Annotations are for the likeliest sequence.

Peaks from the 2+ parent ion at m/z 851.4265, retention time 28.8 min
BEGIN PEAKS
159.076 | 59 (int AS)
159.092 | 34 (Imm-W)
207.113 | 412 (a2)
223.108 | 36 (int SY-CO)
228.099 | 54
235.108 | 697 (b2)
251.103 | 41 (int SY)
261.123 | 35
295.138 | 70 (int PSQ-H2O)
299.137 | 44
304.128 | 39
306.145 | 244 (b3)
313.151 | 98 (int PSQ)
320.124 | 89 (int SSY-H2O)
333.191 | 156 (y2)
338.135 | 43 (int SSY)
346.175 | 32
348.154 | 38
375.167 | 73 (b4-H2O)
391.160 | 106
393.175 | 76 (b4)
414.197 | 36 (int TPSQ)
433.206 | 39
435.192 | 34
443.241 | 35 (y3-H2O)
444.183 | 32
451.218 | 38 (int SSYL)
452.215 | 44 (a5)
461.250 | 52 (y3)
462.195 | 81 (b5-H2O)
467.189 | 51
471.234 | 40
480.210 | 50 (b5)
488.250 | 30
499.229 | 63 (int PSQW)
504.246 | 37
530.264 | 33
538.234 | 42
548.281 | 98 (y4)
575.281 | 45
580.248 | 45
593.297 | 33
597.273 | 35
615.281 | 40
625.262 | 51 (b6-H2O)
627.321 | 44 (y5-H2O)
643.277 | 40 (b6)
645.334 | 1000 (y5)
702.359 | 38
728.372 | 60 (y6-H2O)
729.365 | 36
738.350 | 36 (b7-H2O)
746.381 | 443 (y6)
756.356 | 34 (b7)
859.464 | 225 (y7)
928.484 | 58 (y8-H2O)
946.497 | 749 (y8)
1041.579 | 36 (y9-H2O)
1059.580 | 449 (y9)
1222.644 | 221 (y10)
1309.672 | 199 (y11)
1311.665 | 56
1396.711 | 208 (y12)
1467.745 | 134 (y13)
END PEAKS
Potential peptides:
  YAASSYLSLTPSQWK (99%)
Elemental formula: C79H116N18O24; Theoretical neutral mass: 1700.8410 Da; Share of listed intensity explained: 87%; Cleavages seen: 12 of 14; Precursor neutral mass: 1700.838 Da; Order taken from the database: Y1-A2, W14-K15

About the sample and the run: The peptides result from digestion with trypsin. Acquired on Orbitrap Exploris 240 with HCD.